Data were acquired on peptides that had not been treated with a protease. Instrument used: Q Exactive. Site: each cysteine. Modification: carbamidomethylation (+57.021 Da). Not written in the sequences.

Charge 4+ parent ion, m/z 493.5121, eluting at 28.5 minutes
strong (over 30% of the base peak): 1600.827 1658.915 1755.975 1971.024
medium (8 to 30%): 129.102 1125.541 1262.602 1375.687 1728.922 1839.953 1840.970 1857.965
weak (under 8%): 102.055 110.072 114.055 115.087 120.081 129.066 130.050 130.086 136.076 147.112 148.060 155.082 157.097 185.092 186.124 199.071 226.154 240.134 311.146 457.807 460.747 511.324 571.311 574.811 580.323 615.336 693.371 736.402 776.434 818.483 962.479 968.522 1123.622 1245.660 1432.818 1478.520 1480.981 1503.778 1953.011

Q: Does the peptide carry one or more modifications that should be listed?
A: Yes, the peptide has acetylation on the N-terminus.

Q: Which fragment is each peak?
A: y1 = 148.060, y8 = 962.479, y9 = 1125.541, y10 = 1262.602, y11 = 1375.687, y12 = 1503.778, y13 = 1600.827, y14 = 1728.922, y15 = 1857.965, b1 = 114.055, y1-H2O = 130.050, y15-H2O = 1839.953, precursor = 1971.024, imm E = 102.055, imm H = 110.072, imm Y = 136.076, y15-H2O M+1 = 1840.970

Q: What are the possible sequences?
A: [Acetyl]-AEKPKLHYSNIRGRME
Assignment confidence: secure, 99%
Next best: none found

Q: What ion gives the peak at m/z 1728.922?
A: m/z 1728.922 is labelled y14, which refers to the last 14 residues (KPKLHYSNIRGRME), charge 1+.